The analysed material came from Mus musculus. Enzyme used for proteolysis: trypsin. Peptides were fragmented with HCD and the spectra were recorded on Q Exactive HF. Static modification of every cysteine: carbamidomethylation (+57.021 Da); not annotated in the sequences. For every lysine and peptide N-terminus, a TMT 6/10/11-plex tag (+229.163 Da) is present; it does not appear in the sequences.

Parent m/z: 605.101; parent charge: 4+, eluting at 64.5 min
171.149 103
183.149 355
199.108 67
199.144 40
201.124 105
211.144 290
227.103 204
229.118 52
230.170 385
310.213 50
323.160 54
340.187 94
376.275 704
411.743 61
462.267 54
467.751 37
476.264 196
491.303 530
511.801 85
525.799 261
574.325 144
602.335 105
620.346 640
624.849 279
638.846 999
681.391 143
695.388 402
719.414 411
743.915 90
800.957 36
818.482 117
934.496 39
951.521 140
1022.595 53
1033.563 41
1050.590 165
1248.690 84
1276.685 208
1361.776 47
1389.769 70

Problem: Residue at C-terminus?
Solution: Lysine [K].

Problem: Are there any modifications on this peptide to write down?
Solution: No, none to report.

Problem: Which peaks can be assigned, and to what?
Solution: [(376.275, "y1+"), (491.303, "y2+"), (620.346, "y3+"), (719.414, "y4+"), (818.482, "y5+"), (411.743, "b5++"), (951.521, "b6+"), (476.264, "b6++"), (1050.590, "b7+"), (525.799, "b7++"), (574.325, "b8++"), (1276.685, "b9+"), (638.846, "b9++"), (1389.769, "b10+"), (695.388, "b10++"), (743.915, "b11++"), (602.335, "y3-H2O+"), (934.496, "b6-NH3+"), (467.751, "b6-NH3++"), (1033.563, "b7-NH3+"), (1022.595, "a7+"), (1248.690, "a9+"), (1361.776, "a10+"), (171.149, "int VV-CO"), (183.149, "int LP-CO"), (199.108, "int PE-CO"), (199.144, "int VV"), (201.124, "int EV-CO"), (211.144, "int LP"), (227.103, "int PE"), (229.118, "int EV"), (310.213, "int PLV"), (340.187, "int PEL"), (230.170, "tag ion")]

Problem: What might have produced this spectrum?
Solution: GHRIEEVPELPLVVEDK
Probability: 99%